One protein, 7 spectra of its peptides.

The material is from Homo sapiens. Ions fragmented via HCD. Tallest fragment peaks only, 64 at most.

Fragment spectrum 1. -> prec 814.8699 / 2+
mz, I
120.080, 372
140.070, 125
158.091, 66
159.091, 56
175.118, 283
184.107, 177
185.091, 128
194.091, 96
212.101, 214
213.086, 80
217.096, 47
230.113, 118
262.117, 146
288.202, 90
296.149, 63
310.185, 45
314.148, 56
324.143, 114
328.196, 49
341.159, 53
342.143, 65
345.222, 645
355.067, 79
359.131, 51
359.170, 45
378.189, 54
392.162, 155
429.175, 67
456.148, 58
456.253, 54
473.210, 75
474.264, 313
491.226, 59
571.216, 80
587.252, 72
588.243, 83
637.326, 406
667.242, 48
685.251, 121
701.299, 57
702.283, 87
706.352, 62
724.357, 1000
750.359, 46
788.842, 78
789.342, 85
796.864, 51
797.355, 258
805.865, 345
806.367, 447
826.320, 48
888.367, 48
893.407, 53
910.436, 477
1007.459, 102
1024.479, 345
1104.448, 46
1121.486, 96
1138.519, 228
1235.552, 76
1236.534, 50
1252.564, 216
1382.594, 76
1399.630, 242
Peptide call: QTFNNNWSYEGLR (0.99)
Peaks accounted for:
120.080: Imm-F
158.091: y1-NH3
159.091: Imm-W
175.118: y1
212.101: b2-H2O
213.086: b2-NH3
230.113: b2
262.117: int. FN
288.202: y2
328.196: y3-NH3
345.222: y3
359.170: b3-H2O
456.253: y4-H2O
473.210: b4-H2O
474.264: y4
491.226: b4
587.252: b5-H2O
588.243: b5-NH3
637.326: y5
701.299: b6-H2O
702.283: b6-NH3
706.352: y6-H2O
724.357: y6
805.865: precursor-H2O++
806.367: precursor-H2O++ M+1
888.367: b7-NH3
893.407: y7-NH3
910.436: y7
1007.459: y8-NH3
1024.479: y8
1121.486: y9-NH3
1138.519: y9
1252.564: y10
1382.594: y11-NH3
1399.630: y11

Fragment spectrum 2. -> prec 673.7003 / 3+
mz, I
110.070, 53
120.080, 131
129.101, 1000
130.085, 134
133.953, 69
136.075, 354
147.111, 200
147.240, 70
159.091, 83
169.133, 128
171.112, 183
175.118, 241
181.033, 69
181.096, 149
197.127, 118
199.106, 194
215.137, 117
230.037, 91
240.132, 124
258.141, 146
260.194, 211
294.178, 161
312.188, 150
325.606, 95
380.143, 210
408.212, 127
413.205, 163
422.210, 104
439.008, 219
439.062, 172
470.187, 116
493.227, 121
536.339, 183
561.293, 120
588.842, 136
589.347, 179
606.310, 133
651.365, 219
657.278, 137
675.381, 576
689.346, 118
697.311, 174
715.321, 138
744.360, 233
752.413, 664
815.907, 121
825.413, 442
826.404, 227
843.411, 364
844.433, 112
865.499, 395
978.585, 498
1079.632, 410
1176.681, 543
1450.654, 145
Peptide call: KEDNEKVPTLLTDYILK (0.99)
Peaks accounted for:
129.101: y1-H2O
130.085: y1-NH3
136.075: Imm-Y
147.111: y1
169.133: int. VP-CO
171.112: int. PT-CO
181.096: int. PT-H2O
197.127: int. VP
199.106: int. PT
215.137: int. TL
240.132: b2-H2O
258.141: b2
260.194: y2
294.178: int. PTL-H2O
312.188: int. PTL
380.143: int. TDY
413.205: b7-H2O++
422.210: b7++
470.187: b4-NH3
493.227: int. LTDY
536.339: y4
588.842: y10++
589.347: y10++ M+1
651.365: y5
752.413: y6
825.413: b7-H2O
843.411: b7
865.499: y7
978.585: y8
1079.632: y9
1176.681: y10

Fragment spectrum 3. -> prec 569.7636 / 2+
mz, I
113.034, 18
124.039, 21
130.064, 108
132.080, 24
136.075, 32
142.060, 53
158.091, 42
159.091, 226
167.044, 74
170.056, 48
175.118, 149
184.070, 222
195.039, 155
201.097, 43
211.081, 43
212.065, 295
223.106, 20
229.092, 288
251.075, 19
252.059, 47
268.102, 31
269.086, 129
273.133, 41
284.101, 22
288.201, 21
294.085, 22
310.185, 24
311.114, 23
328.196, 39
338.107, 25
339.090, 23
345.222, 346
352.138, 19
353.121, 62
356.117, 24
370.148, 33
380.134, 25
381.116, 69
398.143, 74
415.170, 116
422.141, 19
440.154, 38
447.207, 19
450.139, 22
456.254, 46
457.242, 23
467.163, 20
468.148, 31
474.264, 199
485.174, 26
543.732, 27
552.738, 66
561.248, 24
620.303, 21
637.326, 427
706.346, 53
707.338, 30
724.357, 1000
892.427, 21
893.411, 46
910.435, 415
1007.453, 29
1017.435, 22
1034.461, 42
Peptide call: NNWSYEGLR (0.99)
Peaks accounted for:
136.075: Imm-Y
158.091: y1-NH3
159.091: Imm-W
175.118: y1
201.097: a2
211.081: b2-H2O
212.065: b2-NH3
229.092: b2
288.201: y2
328.196: y3-NH3
345.222: y3
398.143: b3-NH3
415.170: b3
447.207: y7-NH3++
456.254: y4-H2O
457.242: y4-NH3
474.264: y4
485.174: b4-NH3
561.248: precursor-NH3++
620.303: y5-NH3
637.326: y5
706.346: y6-H2O
724.357: y6
892.427: y7-H2O
893.411: y7-NH3
910.435: y7
1007.453: y8-NH3

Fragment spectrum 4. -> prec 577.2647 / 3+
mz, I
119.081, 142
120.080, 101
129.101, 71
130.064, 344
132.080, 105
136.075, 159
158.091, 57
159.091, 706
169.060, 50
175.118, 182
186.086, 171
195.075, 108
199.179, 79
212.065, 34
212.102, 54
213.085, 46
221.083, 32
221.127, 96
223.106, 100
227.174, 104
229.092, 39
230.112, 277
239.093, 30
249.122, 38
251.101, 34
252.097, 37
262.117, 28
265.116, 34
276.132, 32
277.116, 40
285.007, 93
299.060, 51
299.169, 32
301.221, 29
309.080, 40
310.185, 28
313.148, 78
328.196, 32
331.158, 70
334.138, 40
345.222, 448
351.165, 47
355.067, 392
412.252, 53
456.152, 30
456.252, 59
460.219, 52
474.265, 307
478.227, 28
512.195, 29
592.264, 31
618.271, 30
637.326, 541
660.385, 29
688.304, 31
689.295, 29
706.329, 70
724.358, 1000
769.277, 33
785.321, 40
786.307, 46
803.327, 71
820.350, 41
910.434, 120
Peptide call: TQTFNNNWSYEGLR (0.99)
Peaks accounted for:
120.080: Imm-F
136.075: Imm-Y
158.091: y1-NH3
159.091: Imm-W
175.118: y1
212.102: b2-H2O
213.085: b2-NH3
221.127: int. TF-CO
223.106: int. SY-CO
229.092: int. NN
230.112: b2
249.122: int. TF
251.101: int. SY
262.117: int. FN
313.148: b3-H2O
328.196: y3-NH3
331.158: b3
345.222: y3
456.252: y4-H2O
460.219: b4-H2O
474.265: y4
478.227: b4
592.264: b5
618.271: y10-NH3++
637.326: y5
688.304: b6-H2O
724.358: y6
803.327: b7-NH3
820.350: b7
910.434: y7

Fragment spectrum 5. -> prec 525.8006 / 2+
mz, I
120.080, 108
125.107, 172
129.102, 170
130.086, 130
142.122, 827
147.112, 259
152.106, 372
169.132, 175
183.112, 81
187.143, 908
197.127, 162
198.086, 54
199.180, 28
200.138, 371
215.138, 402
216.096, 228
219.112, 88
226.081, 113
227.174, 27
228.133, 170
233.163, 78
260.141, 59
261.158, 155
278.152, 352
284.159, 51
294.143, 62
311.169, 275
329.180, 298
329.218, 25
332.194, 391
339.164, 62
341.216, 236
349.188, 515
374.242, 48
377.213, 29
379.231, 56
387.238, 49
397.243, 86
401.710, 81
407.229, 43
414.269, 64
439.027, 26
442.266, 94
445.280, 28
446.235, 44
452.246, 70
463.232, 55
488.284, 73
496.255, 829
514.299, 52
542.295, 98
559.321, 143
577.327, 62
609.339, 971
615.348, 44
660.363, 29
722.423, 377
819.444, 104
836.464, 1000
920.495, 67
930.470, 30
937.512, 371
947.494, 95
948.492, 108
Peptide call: LTNILFAMK (0.99)
Peaks accounted for:
120.080: Imm-F
129.102: y1-H2O
130.086: y1-NH3
147.112: y1
187.143: a2
197.127: b2-H2O
198.086: int. TN-H2O
199.180: int. IL-CO
200.138: int. NI-CO
215.138: b2
216.096: int. TN
219.112: int. FA
227.174: int. IL
228.133: int. NI
233.163: int. LF-CO
260.141: y2-H2O
261.158: int. LF
278.152: y2
311.169: b3-H2O
329.180: b3
332.194: int. LFA
341.216: int. NIL
349.188: y3
374.242: int. ILF
414.269: a4
442.266: b4
445.280: int. ILFA
463.232: int. LFAM
488.284: int. NILF
496.255: y4
609.339: y5
722.423: y6
819.444: y7-NH3
836.464: y7
937.512: y8

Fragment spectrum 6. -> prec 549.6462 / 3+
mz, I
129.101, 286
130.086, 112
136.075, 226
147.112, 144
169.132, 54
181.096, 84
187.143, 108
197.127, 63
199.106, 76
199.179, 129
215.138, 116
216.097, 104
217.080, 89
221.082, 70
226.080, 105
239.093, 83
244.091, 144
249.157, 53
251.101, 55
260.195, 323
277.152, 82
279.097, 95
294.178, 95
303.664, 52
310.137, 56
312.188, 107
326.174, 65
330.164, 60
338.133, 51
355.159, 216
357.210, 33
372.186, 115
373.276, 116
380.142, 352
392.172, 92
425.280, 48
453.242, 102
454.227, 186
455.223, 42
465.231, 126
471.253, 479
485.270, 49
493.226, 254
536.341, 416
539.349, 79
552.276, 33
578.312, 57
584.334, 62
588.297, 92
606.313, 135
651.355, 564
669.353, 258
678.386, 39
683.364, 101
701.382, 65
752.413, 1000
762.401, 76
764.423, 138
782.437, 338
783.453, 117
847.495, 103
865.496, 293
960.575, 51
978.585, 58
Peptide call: NEKVPTLLTDYILK (0.99)
Peaks accounted for:
129.101: y1-H2O
130.086: y1-NH3
136.075: Imm-Y
147.112: y1
169.132: int. VP-CO
181.096: int. PT-H2O
187.143: y3++
197.127: int. VP
199.106: int. PT
215.138: int. TL
216.097: a2
217.080: int. TD
226.080: b2-H2O
244.091: b2
249.157: int. YI-CO
251.101: int. DY-CO
260.195: y2
277.152: int. YI
279.097: int. DY
294.178: int. PTL-H2O
312.188: int. PTL
326.174: b6-H2O++
330.164: int. LTD
355.159: b3-NH3
357.210: int. EKV
372.186: b3
373.276: y3
380.142: int. TDY
453.242: b4-H2O
454.227: b4-NH3
471.253: b4
493.226: int. LTDY
536.341: y4
669.353: b6
752.413: y6
764.423: b7-H2O
782.437: b7
847.495: y7-H2O
865.496: y7
960.575: y8-H2O
978.585: y8

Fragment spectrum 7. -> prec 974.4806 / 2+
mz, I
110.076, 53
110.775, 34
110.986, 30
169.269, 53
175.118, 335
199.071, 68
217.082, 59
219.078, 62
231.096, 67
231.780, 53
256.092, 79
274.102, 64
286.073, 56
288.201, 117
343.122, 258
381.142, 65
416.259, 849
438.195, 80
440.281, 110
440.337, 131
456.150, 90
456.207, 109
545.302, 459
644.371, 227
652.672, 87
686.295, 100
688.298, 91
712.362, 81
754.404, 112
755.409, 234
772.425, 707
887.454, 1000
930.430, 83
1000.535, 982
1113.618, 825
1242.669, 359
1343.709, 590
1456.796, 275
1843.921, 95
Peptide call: MSGSELTELLDQVEGAIR (0.99)
Peaks accounted for:
175.118: y1
199.071: int. SE-H2O
217.082: int. SE
219.078: b2
231.096: int. TE
256.092: int. GSE-H2O
274.102: int. GSE
288.201: y2
416.259: y4
545.302: y5
644.371: y6
688.298: b7-H2O
772.425: y7
887.454: y8
1000.535: y9
1113.618: y10
1242.669: y11
1343.709: y12
1456.796: y13

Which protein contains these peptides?
Fasciculation and elongation protein zeta-1 (FEZ1, Q99689).

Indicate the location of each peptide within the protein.
TQTFNNNWSYEGLR (212-225), QTFNNNWSYEGLR (213-225), NNWSYEGLR (217-225), MSGSELTELLDQVEGAIR (227-244), LTNILFAMK (363-371), KEDNEKVPTLLTDYILK (371-387), NEKVPTLLTDYILK (374-387).

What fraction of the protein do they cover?
15% of the sequence (57 out of 392 residues).